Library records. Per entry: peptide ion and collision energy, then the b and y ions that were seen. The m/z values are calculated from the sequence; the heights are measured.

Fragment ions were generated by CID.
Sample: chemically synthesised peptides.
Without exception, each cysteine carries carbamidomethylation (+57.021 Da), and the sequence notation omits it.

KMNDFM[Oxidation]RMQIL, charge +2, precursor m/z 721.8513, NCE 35
245.1860/30 = y2
260.1427/40 = b2
373.2445/110 = y3
374.1856/20 = b3
392.1618/20 = b6++
470.2124/30 = b7++
489.2126/250 = b4
504.2850/20 = y4
535.7327/100 = b8++
592.2836/80 = y9++
599.7619/640 = b9++
636.2810/80 = b5
656.3040/1000 = b10++
657.8038/200 = y10++
660.3862/50 = y5
783.3164/30 = b6
807.4216/40 = y6
939.4175/90 = b7
954.4899/320 = y7
1069.5168/80 = y8
1070.4580/120 = b8
1183.5598/140 = y9
1198.5166/30 = b9
1314.6003/140 = y10

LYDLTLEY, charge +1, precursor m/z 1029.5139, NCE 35
392.1816/90 = b3
424.2078/10 = y3
505.2657/60 = b4
525.2555/70 = y4
606.3134/220 = b5
638.3396/40 = y5
719.3974/510 = b6
753.3665/30 = y6
848.4400/1000 = b7

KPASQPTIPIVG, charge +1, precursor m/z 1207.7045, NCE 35
384.2242/20 = b4
385.2445/20 = y4
512.2827/60 = b5
696.4291/50 = y7
710.3832/30 = b7
823.4672/1000 = b8
824.4876/60 = y8
911.5197/10 = y9
982.5568/20 = y10
1033.6040/110 = b10
1079.6095/20 = y11
1132.6725/330 = b11

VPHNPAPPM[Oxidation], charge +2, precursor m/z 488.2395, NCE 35
166.0532/30 = y1
263.1060/120 = y2
334.1874/40 = b3
357.1901/20 = b7++
360.1588/1000 = y3
390.1789/40 = y7++
405.7165/100 = b8++
431.1959/50 = y4
438.7053/70 = y8++
448.2303/190 = b4
528.2487/150 = y5
545.2831/20 = b5
616.3202/670 = b6
642.2916/50 = y6
713.3729/80 = b7
810.4257/20 = b8

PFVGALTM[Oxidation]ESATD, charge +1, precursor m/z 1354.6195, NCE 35
472.2554/130 = b5
522.2042/10 = y5
585.3395/270 = b6
669.2396/40 = y6
686.3872/230 = b7
770.2873/170 = y7
833.4226/170 = b8
883.3713/100 = y8
954.4084/30 = y9
962.4652/850 = b9
1011.4299/250 = y10
1049.4972/480 = b10
1110.4983/170 = y11
1120.5343/900 = b11
1221.5820/1000 = b12
1257.5668/40 = y12